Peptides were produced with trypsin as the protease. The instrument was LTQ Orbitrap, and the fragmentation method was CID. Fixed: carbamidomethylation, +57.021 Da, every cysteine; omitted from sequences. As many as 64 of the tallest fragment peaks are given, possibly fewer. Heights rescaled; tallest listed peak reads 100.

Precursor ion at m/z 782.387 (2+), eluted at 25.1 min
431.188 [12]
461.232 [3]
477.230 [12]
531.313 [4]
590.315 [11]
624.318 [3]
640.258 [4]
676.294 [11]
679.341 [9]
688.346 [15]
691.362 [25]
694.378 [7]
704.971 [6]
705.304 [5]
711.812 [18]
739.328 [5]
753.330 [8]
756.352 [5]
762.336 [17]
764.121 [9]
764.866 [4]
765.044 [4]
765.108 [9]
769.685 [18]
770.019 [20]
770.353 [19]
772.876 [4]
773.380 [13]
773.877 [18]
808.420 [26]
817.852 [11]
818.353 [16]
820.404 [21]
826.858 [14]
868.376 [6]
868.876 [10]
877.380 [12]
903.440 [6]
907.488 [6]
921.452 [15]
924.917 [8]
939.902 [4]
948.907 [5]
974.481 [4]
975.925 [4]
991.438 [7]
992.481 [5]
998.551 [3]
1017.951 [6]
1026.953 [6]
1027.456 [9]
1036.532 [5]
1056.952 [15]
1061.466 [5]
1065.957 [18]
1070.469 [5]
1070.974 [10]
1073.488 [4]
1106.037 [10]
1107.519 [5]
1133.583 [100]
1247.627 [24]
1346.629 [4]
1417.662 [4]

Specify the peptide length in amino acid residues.
Residues: 14.

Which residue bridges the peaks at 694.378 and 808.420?
Difference 114.042, in line with asparagine (N) (residue mass 114.043).

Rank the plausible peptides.
TSQNPEVNYEALAK
Probability: 0.99

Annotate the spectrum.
{"431.188": "b4+", "531.313": "y5+", "624.318": "y11++", "640.258": "b6-NH3+", "679.341": "y12-H2O++", "688.346": "y12++", "694.378": "y6+", "739.328": "b7-NH3+", "756.352": "b7+", "773.380": "p-H2O++", "773.877": "p-NH3++", "808.420": "y7+", "907.488": "y8+", "1036.532": "y9+", "1133.583": "y10+", "1247.627": "y11+", "1346.629": "b12+", "1417.662": "b13+"}